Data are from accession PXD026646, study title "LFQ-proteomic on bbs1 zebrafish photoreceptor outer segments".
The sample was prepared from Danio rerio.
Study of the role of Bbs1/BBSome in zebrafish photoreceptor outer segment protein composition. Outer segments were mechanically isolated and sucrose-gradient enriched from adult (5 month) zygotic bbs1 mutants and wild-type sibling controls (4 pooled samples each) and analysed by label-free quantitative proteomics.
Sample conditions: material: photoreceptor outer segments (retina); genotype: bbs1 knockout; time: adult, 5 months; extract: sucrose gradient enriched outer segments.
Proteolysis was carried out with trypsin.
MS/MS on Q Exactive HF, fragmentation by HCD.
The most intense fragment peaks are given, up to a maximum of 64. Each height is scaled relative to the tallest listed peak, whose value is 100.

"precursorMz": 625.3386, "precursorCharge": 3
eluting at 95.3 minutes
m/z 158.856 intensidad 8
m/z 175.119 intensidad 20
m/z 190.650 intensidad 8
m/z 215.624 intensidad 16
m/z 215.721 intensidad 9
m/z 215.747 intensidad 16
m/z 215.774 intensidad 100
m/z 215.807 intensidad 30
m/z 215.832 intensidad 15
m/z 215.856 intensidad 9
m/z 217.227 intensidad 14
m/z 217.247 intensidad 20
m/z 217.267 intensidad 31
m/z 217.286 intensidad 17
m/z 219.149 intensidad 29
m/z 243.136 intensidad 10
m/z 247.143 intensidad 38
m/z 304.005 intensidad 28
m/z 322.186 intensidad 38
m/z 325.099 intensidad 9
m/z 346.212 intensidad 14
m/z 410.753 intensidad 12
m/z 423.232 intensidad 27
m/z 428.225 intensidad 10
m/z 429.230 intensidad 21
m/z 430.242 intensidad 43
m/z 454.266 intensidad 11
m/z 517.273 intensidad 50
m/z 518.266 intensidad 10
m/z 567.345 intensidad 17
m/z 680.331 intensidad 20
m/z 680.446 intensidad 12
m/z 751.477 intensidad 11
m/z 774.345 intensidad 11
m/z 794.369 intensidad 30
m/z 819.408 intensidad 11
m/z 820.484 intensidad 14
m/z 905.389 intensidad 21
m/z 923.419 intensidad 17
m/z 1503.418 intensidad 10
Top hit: LPSGLVIASLENYSPASR, 0.98
Elemental formula: C83H136N22O27
Calculated monoisotopic mass: 1872.9945 Da
Precursor error: -0.3 ppm
Intensity explained: 31%
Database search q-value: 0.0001
Matched peaks:
175.119	y1
430.242	y4
215.624	y4^2
517.273	y5
680.331	y6
794.369	y7
923.419	y8
567.345	b6
680.446	b7
751.477	b8
820.484	b9-H2O
454.266	int PSGLV